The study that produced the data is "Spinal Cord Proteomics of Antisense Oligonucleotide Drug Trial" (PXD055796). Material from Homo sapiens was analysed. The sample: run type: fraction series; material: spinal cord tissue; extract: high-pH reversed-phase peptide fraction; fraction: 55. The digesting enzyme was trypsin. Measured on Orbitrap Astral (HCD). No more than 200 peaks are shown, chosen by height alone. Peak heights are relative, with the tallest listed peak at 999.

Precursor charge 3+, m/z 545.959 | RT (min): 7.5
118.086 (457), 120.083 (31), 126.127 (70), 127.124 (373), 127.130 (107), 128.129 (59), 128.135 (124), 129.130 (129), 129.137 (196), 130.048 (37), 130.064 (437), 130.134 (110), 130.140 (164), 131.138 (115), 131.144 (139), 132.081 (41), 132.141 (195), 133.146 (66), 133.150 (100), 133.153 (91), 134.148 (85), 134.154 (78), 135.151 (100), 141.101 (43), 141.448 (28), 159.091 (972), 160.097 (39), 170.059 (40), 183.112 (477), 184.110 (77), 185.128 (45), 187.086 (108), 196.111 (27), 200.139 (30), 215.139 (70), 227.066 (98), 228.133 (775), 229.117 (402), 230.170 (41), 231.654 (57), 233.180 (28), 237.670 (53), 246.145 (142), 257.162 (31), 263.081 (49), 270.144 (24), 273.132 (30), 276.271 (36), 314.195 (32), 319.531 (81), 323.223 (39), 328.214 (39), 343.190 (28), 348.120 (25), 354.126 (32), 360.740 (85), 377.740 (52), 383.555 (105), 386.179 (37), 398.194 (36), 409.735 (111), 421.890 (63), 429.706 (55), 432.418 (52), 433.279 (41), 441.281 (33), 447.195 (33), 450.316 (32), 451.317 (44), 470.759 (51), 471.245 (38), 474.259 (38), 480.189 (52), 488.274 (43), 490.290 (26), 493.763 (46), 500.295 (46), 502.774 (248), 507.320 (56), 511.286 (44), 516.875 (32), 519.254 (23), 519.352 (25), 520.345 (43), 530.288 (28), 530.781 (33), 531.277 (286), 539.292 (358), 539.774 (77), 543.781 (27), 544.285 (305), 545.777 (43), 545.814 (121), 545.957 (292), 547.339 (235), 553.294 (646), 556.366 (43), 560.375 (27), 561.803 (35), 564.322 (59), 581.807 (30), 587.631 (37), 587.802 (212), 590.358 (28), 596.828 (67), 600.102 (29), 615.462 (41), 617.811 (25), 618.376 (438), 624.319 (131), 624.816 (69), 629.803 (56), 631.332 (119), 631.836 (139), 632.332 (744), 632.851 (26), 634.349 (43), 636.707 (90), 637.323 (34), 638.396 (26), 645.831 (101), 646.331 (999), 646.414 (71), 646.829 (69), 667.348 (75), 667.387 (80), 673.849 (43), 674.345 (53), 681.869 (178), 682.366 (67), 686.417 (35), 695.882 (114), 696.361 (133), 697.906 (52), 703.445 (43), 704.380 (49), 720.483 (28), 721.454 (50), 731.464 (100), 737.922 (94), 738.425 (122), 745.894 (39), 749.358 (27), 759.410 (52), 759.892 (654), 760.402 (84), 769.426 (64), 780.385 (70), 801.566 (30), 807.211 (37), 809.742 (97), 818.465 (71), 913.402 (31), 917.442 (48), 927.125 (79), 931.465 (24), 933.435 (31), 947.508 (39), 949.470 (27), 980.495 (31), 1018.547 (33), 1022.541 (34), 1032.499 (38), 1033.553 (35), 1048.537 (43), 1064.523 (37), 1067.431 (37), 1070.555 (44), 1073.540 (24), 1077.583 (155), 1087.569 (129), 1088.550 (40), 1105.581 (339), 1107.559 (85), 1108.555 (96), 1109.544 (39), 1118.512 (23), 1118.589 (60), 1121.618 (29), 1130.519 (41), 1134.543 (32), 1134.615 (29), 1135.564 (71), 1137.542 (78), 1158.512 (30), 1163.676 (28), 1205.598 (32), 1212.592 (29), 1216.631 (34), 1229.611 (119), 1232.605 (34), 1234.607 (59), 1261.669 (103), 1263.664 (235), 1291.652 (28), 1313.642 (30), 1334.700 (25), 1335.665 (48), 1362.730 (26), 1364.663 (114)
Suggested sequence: [TMTpro]-LREDEGTWVQV
Chance of being right: 99%
Molecular formula: C66[13C]7H115N17[15N]2O23
Calculated mass: 1634.8589 Da
Matched intensity: 51%
Bond coverage: 8 of 10
Protein: Myelin-associated glycoprotein (MAG, P20916)
Protein positions: 189-199
Species: Homo sapiens
Specificity: one end was not made by the enzyme
Residues whose order the peaks leave open: L1-E3
Fragment ions: 118.086 [y1] | 246.145 [y2] | 632.332 [y5] | 933.435 [y8] | 703.445 [b3] | 818.465 [b4] | 409.735 [b4++] | 947.508 [b5] | 474.259 [b5++] | 502.774 [b6++] | 1105.581 [b7] | 553.294 [b7++] | 1291.652 [b8] | 646.331 [b8++] | 759.892 [b10++] | 228.133 [y2-H2O] | 229.117 [y2-NH3] | 686.417 [b3-NH3] | 493.763 [b6-H2O++] | 1087.569 [b7-H2O] | 1088.550 [b7-NH3] | 544.285 [b7-H2O++] | 637.323 [b8-H2O++] | 1077.583 [a7] | 1263.664 [a8] | 545.957 [precursor+++] | 159.091 [immonium W] | 126.127 [tag reporter] | 127.124 [tag reporter] | 127.130 [tag reporter] | 128.129 [tag reporter] | 128.135 [tag reporter] | 129.130 [tag reporter] | 129.137 [tag reporter] | 130.134 [tag reporter] | 130.140 [tag reporter] | 131.138 [tag reporter] | 131.144 [tag reporter] | 132.141 [tag reporter] | 133.146 [tag reporter] | 133.150 [tag reporter] | 133.153 [tag reporter] | 134.148 [tag reporter] | 134.154 [tag reporter] | 135.151 [tag reporter] | 160.097 [immonium W 13C] | 646.829 [b8++ 13C]